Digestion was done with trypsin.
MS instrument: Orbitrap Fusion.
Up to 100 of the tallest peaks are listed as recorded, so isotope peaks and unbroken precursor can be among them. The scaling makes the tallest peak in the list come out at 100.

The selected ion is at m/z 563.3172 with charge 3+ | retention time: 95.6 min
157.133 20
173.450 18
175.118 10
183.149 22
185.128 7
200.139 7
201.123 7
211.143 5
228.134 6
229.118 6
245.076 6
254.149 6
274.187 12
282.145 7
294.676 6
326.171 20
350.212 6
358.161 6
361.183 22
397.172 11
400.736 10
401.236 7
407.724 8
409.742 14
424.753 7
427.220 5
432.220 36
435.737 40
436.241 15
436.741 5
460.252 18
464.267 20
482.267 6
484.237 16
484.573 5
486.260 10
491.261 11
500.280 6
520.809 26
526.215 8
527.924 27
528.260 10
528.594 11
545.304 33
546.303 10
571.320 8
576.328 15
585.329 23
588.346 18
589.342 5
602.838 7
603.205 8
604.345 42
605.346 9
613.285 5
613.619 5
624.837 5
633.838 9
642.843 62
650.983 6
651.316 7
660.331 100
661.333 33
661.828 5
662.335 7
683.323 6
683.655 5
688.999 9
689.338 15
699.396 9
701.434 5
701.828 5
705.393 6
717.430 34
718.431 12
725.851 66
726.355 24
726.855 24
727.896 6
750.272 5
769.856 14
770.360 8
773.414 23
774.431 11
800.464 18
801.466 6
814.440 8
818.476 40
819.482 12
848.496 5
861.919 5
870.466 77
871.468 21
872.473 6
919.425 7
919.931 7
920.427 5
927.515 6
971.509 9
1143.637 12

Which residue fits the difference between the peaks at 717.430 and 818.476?
For a gap of 101.046, the match is threonine (T), with residue mass 101.048.

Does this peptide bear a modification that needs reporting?
No, nothing to report.

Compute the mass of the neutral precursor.
1686.930 Da, from (m/z − 1.00728) × 3.

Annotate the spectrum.
175.118	y1 +R
361.183	y3 +GE
432.220	y4 +A
545.304	y5 +I
660.331	y6 +D
773.414	y7 +I
870.466	y8 +P
435.737	y8++
971.509	y9 +T
486.260	y9++
491.261	b4
604.345	b5 +I
717.430	b6 +I
818.476	b7 +T
409.742	b7++
1143.637	b10 +PID
427.220	y8-NH3++
350.212	b6-H2O++
800.464	b7-H2O
400.736	b7-H2O++
157.133	int(AI-CO)
183.149	int(PI-CO)
185.128	int(AI)
201.123	int(ID-CO)
211.143	int(PI)
229.118	int(ID)
326.171	int(PID)
401.236	b7-H2O++ isotope
436.241	y8++ isotope
436.741	y8++ 2nd isotope
546.303	y5 isotope
605.346	b5 isotope
661.333	y6 isotope
662.335	y6 2nd isotope
718.431	b6 isotope
801.466	b7-H2O isotope
819.482	b7 isotope
871.468	y8 isotope
872.473	y8 2nd isotope

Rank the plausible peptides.
KYQAIITPIDIAGER
P(correct): 0.99

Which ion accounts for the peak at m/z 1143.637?
m/z 1143.637: b10, the first 10 residues (KYQAIITPID), charge 1+.

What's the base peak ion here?
m/z 660.331 = y6; the last 6 residues (DIAGER), charge 1+.

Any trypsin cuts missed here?
1 skipped, after K1.

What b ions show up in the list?
b4, b5, b6, b7 and b10.